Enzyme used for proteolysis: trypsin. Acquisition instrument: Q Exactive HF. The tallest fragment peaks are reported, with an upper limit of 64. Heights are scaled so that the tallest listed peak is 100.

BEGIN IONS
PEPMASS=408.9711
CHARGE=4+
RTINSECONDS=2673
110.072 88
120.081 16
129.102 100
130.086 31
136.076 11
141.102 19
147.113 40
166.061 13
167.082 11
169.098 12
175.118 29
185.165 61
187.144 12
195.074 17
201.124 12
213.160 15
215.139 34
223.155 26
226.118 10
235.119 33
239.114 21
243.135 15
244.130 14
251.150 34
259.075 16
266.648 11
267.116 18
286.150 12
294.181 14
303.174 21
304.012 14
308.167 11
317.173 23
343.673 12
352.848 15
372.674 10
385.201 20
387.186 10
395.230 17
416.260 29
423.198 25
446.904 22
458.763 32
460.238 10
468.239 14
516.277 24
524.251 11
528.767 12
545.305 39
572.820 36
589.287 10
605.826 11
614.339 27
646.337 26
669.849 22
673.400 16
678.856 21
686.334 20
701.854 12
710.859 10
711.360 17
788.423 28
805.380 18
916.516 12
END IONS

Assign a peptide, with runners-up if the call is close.
VLEM(+15.99)LDKDKEIQR
Posterior probability: 99%

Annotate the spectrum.
y1	175.12
a2	185.17
b2	213.16
y2-NH3	286.15
y2	303.17
y3	416.26
y7^2	458.76
y8^2	516.28
y4	545.31
y9^2	572.82
y10-CH4SO^2	614.34
y10^2	646.34
y5	673.40
y11-CH4SO^2	678.86
y11-H2O^2	701.85
y11^2	710.86
y11^2 M+1	711.36
y6	788.42
y7	916.52

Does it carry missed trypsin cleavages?
Count: 2. Location: after K7 and K9.

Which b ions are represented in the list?
b2.